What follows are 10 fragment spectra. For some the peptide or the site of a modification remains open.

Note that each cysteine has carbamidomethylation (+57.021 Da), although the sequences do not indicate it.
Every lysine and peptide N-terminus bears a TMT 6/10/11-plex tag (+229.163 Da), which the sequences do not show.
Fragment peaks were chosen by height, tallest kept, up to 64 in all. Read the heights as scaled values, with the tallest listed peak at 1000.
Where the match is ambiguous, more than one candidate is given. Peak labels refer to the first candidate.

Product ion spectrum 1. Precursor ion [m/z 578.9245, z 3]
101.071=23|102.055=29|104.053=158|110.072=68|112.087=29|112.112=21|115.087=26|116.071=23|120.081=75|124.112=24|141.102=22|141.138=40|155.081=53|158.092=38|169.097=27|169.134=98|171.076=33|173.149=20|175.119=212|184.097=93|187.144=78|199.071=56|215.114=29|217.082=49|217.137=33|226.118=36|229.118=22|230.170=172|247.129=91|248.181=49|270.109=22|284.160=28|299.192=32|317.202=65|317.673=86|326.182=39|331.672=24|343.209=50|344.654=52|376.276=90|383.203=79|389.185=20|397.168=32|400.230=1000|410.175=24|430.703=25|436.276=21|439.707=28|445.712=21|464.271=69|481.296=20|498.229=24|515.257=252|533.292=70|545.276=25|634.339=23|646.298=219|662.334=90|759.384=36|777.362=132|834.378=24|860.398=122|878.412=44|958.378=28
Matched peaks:
175.12 y1
343.21 y3
400.23 y4
515.26 y5
646.30 y6
759.38 y7
317.20 b1
464.27 b2
158.09 y1-NH3
326.18 y3-NH3
383.20 y4-NH3
498.23 y5-NH3
533.29 b3-H3PO4
662.33 b4-H3PO4
777.36 b5-H3PO4
878.41 b6-H3PO4
958.38 b6-H2O
436.28 a2
141.10 int. PA-CO
155.08 int. GP
169.10 int. PA
199.07 int. DT-H2O
217.08 int. DT
226.12 int. GPA
270.11 int. DGP
102.06 immonium E
104.05 immonium M
112.09 immonium R-NH3
120.08 immonium F
230.17 whole tag
Putative peptide: SFS[+79.9663]EDTLMDGPAR
Assignment confidence: 98%
Elemental formula: C67[13C]4H113N17[15N]O28PS | Calculated monoisotopic mass: 1733.7535 Da | Explained intensity: 69% | From protein: SH2 domain-containing protein 3A (SH2D3A, Q9BRG2) | Species: Homo sapiens | Precursor neutral mass: 1733.752 Da

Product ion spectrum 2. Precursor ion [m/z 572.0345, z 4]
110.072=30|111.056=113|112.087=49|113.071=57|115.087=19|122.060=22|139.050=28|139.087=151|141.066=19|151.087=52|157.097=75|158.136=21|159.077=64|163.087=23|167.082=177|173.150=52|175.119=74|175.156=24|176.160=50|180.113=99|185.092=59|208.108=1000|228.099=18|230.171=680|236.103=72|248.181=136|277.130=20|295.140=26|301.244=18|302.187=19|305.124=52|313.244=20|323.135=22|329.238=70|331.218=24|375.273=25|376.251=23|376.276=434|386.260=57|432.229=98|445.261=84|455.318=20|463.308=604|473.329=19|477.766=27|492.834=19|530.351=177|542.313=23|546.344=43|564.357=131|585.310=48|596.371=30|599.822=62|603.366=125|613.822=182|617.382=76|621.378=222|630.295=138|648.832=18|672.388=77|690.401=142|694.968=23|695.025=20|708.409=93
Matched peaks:
376.28 y1
463.31 y2
564.36 y3
621.38 y4
708.41 y5
329.24 b1
477.77 b6 2+
585.31 b9 2+
613.82 b10 2+
546.34 y3-H2O
603.37 y4-H2O
302.19 y4-H2O 2+
690.40 y5-H2O
596.37 b3-NH3
301.24 a1
112.09 immonium R-NH3
230.17 whole tag
Putative peptide: VQRPEDASGGSS[+79.9663]PSGTSK
Assignment confidence: 75%
Other possibilities: VQRPEDASGGS[+79.9663]SPSGTSK - 15%; VQRPEDASGGSSPS[+79.9663]GTSK - 5%
The doubt is over which residue is modified.
From protein: Ena/VASP-like protein (EVL, Q9UI08) | Species: Homo sapiens | Precursor neutral mass: 2284.109 Da

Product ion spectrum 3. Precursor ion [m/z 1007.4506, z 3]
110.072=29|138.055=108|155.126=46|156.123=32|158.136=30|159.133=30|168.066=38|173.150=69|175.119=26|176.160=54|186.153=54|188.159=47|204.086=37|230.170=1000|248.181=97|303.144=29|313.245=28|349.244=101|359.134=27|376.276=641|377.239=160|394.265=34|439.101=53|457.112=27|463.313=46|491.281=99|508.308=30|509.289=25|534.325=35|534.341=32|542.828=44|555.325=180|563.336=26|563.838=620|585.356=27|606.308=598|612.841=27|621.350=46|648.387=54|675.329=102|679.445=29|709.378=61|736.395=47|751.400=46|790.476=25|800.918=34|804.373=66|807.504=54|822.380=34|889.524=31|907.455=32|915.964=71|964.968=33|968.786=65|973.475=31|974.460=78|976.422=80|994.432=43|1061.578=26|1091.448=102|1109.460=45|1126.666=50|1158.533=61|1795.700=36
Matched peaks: nothing assigned
Putative peptide: no confident match
Precursor neutral mass: 3019.330 Da

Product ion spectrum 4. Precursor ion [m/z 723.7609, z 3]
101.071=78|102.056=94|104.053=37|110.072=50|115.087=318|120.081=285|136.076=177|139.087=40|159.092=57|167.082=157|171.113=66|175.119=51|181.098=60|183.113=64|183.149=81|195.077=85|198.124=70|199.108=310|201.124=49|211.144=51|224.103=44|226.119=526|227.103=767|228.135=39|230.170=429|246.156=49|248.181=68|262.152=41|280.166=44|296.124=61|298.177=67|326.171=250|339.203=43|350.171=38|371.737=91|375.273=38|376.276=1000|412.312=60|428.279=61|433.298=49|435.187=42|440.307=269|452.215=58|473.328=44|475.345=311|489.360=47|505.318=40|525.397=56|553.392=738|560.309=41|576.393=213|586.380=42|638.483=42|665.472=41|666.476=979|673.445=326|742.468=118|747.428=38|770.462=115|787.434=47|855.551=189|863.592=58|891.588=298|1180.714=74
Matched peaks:
376.28 y1
475.35 y2
576.39 y3
673.45 y4
440.31 b2
553.39 b3
666.48 b4
891.59 b6
742.47 y5-H3PO4
371.74 y5-H3PO4 2+
855.55 y6-H3PO4
428.28 y6-H3PO4 2+
1180.71 y9-H3PO4
412.31 a2
525.40 a3
638.48 a4
863.59 a6
171.11 int. PT-CO
181.10 int. PT-H2O
183.11 int. TV-H2O
183.15 int. LP-CO
198.12 int. PQ-CO
199.11 int. PT
201.12 int. TV
211.14 int. LP
226.12 int. PQ
227.10 int. PE
280.17 int. PTV-H2O
298.18 int. PTV
326.17 int. PEV
339.20 int. LPQ
452.22 int. PQPE
101.07 immonium Q
102.06 immonium E
230.17 whole tag
Putative peptide: PLLLPQPEVLS[+79.9663]PTVK
Assignment confidence: 99%
Elemental formula: C93[13C]8H172N19[15N]2O28P | Calculated monoisotopic mass: 2168.2627 Da | Explained intensity: 79% | From protein: MAX gene-associated protein (MGA, Q8IWI9) | Species: Homo sapiens | Precursor neutral mass: 2168.261 Da

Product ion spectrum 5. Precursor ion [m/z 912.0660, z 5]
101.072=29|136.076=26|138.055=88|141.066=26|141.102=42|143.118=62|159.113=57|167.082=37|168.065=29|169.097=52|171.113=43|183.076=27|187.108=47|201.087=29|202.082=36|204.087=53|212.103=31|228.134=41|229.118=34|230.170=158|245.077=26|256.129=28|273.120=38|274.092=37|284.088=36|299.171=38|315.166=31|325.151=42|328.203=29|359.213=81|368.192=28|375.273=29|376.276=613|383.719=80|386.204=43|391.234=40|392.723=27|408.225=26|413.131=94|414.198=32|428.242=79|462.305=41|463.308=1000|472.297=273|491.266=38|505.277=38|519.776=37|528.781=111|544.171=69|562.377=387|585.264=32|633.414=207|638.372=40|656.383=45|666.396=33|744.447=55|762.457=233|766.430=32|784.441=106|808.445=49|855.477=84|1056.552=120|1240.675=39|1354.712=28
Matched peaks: nothing assigned
Putative peptide: not identified
Precursor neutral mass: 4555.294 Da

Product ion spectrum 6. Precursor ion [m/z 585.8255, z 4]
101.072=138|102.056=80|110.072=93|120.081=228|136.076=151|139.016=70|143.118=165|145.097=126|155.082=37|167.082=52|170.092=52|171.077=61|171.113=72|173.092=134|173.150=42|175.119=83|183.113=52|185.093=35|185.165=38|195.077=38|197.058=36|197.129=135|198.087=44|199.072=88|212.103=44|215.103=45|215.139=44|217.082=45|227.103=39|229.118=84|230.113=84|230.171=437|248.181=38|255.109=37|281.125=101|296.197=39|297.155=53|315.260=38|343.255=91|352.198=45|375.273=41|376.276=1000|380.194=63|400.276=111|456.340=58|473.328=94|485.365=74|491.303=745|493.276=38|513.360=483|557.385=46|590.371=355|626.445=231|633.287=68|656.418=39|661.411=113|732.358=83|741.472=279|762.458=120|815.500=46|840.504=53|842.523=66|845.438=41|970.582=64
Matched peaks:
376.28 y1
491.30 y2
590.37 y3
661.41 y4
762.46 y5
343.26 b1
400.28 b2
513.36 b3
626.45 b4
741.47 b5
842.52 b6
970.58 b7
315.26 a1
485.37 a3
143.12 int. GL-CO
145.10 int. TA-CO
155.08 int. TA-H2O
171.11 int. GL
173.09 int. TA
197.13 int. LT-H2O
199.07 int. DT-H2O
212.10 int. TQ-H2O
215.10 int. VD
215.14 int. LT
217.08 int. DT
229.12 int. LD
230.11 int. TQ
101.07 immonium Q
230.17 whole tag
Putative peptide: LGLLDTQTS[+79.9663]QVLTAVDK
Assignment confidence: 70%
Other possibilities: LGLLDTQT[+79.9663]SQVLTAVDK - 25%
The doubt is over which residue is modified.
From protein: Epiplakin (EPPK1, P58107) | Species: Homo sapiens | Precursor neutral mass: 2339.273 Da

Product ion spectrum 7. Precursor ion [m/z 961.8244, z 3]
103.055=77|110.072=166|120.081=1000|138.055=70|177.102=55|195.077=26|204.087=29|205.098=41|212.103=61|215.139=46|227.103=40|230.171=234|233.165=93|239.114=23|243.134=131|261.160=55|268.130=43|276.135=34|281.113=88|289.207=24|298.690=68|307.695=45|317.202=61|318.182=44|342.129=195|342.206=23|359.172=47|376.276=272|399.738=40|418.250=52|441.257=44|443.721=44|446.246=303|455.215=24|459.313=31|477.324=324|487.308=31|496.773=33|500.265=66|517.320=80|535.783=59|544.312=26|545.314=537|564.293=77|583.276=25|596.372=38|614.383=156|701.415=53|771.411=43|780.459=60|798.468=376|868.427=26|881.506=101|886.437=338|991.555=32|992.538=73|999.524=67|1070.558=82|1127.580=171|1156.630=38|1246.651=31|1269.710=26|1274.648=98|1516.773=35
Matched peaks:
376.28 y1
477.32 y2
614.38 y3
307.70 y3 2+
701.42 y4
798.47 y5
399.74 y5 2+
317.20 b1
446.25 b2
545.31 b3
771.41 b5
886.44 b6
999.52 b7
1070.56 b8
1127.58 b9
1274.65 b10
1516.77 b12
459.31 y2-H2O
596.37 y3-H2O
298.69 y3-H2O 2+
342.21 y4-H2O 2+
780.46 y5-H2O
881.51 y6-H3PO4
441.26 y6-H3PO4 2+
1156.63 y8-H3PO4
1269.71 y9-H3PO4
868.43 b6-H2O
289.21 a1
418.25 a2
517.32 a3
1246.65 a10
177.10 int. GF-CO
205.10 int. GF
215.14 int. IE-CO
227.10 int. PE
233.17 int. FI-CO
239.11 int. HT
243.13 int. IE
261.16 int. FI
276.14 int. FQ
318.18 int. GFI
342.13 int. PED
455.22 int. EVPE
583.28 int. PEDLAG
110.07 immonium H
120.08 immonium F
230.17 whole tag
Putative peptide: SEVPEDLAGFIELFQT[+79.9663]PSHTK
Assignment confidence: 99%
Elemental formula: C122[13C]8H202N27[15N]2O42P | Calculated monoisotopic mass: 2882.4509 Da | Explained intensity: 87% | From protein: Proliferation marker protein Ki-67 (MKI67, P46013) | Species: Homo sapiens | Precursor neutral mass: 2882.451 Da

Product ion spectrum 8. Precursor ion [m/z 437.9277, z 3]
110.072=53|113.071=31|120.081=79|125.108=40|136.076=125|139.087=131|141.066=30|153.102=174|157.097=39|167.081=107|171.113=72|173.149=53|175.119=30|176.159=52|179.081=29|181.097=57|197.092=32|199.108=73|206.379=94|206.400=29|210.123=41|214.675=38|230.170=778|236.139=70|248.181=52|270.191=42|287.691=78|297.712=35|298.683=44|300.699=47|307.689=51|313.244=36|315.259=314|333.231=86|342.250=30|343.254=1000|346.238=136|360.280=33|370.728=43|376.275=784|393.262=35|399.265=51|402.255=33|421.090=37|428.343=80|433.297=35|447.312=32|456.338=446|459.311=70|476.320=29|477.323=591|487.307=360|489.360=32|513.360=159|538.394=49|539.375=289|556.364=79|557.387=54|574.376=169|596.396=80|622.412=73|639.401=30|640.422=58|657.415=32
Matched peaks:
376.28 y1
477.32 y2
574.38 y3
287.69 y3 2+
343.25 b1
456.34 b2
557.39 b3
459.31 y2-H2O
556.36 y3-H2O
657.42 y4-H3PO4
539.38 b3-H2O
640.42 b4-H3PO4
315.26 a1
428.34 a2
171.11 int. PT-CO
181.10 int. PT-H2O
199.11 int. PT
230.17 whole tag
Putative peptide: IITT[+79.9663]PTK
Assignment confidence: 90%
Other possibilities: IIT[+79.9663]TPTK - 10%
The doubt is over which residue is modified.
Elemental formula: C51[13C]8H105N10[15N]2O18P | Calculated monoisotopic mass: 1310.7616 Da | Explained intensity: 63% | From protein: Kinesin-like protein KIF15 (KIF15, Q9NS87) | Species: Homo sapiens | Precursor neutral mass: 1310.761 Da

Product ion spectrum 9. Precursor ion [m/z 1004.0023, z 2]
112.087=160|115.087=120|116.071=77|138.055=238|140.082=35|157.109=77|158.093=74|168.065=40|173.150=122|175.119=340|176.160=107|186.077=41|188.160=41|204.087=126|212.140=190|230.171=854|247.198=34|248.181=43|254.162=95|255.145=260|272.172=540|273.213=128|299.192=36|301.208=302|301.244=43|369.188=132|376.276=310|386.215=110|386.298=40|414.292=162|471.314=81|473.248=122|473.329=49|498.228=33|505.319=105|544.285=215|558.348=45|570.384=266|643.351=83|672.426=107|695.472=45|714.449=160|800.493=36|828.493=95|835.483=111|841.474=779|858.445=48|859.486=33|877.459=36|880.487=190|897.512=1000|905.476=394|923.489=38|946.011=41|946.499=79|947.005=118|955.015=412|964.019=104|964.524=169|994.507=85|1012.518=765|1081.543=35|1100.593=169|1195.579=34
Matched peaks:
175.12 y1
272.17 y2
386.22 y3
473.25 y4
544.29 y5
643.35 y6
858.45 y8
1012.52 y10
301.21 b1
414.29 b2
471.31 b3
558.35 b4
714.45 b5
828.49 b6
157.11 y1-H2O
158.09 y1-NH3
254.16 y2-H2O
255.15 y2-NH3
369.19 y3-NH3
994.51 y10-H2O
1081.54 y11-H3PO4
1195.58 y12-H3PO4
897.51 b7-H3PO4
273.21 a1
386.30 a2
800.49 a6
955.02 p-H3PO4 2+
112.09 immonium R-NH3
230.17 whole tag
Putative peptide: ALGSRNS[+79.9663]PGSQVASNPR
Assignment confidence: 99%
Elemental formula: C76[13C]4H137N27[15N]O30P | Calculated monoisotopic mass: 2005.9898 Da | Explained intensity: 59% | From protein: 5'-3' exoribonuclease 2 (XRN2, Q9H0D6) | Species: Homo sapiens | Precursor neutral mass: 2005.990 Da

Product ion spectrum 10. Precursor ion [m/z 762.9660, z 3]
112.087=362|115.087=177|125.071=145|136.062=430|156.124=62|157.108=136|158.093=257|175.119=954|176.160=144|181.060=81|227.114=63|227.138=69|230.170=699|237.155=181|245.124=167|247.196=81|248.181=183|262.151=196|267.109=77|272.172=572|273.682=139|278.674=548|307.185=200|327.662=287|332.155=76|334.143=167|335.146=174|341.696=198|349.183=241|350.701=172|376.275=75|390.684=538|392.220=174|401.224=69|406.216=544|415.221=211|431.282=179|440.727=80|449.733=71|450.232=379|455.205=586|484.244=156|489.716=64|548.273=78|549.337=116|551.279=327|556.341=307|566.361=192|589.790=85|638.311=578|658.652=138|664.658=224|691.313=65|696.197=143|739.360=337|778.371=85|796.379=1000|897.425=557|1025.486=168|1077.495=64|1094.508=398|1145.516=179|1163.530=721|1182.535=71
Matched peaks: nothing assigned
Putative peptide: no peptide assigned
Precursor neutral mass: 2285.876 Da

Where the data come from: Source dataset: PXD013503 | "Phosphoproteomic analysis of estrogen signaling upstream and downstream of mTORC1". The biological material was derived from Homo sapiens. Measurements were performed with Q Exactive as the instrument.